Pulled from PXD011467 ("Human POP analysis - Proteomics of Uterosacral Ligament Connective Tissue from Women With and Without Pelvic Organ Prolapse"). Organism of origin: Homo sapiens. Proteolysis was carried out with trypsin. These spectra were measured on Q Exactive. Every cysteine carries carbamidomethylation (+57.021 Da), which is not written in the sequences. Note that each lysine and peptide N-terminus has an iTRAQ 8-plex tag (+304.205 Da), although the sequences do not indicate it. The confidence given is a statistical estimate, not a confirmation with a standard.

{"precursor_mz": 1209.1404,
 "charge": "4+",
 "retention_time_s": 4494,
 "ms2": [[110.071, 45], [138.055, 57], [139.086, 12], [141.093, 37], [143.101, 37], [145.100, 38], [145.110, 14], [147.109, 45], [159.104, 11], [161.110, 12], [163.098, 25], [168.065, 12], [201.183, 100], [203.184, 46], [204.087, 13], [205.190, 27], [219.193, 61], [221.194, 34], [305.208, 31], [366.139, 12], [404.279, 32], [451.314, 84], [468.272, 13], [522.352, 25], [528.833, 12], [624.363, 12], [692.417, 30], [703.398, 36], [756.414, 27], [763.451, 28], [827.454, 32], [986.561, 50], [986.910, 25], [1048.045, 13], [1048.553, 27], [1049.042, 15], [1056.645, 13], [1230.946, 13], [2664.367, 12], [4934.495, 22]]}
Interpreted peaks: 451.314 y1 +K; 522.352 y2 +A; 756.414 y4 +SM[Oxidation]; 827.454 y5 +A; 468.272 b1 +Y; 624.363 b3 +GV; 528.833 b4^2+ +K; 703.398 b7^2+ +PHD; 1048.045 b13^2+; 692.417 y4-64; 763.451 y5-64; 110.071 imm H; 305.208 whole tag; 1048.553 b13^2+ iso1
Assignment: YGVKPHDIFEANDLFENTNHTQVQSTLLALASM[Oxidation]AK selected as M+2 - possible, 60%; else YGVKPHDIFEANDLFENTN[Deamidated]HTQVQSTLLALASM[Oxidation]AK selected as M+1 - unlikely, 10%; else YGVKPHDIFEANDLFEN[Deamidated]TNHTQVQSTLLALASM[Oxidation]AK selected as M+1 - unlikely, 10%
Either deamidation, or the instrument picked a heavier isotope.